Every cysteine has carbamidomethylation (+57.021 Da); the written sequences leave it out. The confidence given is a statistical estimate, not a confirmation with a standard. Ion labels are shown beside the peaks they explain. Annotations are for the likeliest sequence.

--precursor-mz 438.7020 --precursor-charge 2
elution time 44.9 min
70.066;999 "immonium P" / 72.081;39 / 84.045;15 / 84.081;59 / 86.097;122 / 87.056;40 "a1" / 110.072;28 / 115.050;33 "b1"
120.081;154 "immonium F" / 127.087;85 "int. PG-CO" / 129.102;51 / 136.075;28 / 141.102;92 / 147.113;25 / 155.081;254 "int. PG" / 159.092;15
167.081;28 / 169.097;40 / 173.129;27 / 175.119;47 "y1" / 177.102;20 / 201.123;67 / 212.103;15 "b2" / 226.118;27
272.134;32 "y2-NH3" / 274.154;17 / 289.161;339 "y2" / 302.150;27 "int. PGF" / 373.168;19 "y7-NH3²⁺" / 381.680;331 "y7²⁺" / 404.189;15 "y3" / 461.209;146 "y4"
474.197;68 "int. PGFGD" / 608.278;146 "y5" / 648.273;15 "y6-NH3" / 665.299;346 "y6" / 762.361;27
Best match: [+43.0058]-APGFGDNR
Probability correct: 99%
Elemental formula: C36H53N13O13
Precursor mass error: +1.0 ppm
Explained intensity: 81%
Backbone bonds with an ion: 7 of 7
Protein match: 60 kDa heat shock protein, mitochondrial (HSPD1, P10809)
Protein positions: 302-309
Protein's organism: Homo sapiens
Residues whose order the peaks leave open: none

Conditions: Derived from Homo sapiens. Experimental condition: material: cultured cells; fraction: HILIC fraction 13. Protease used: trypsin. Frag. method: HCD.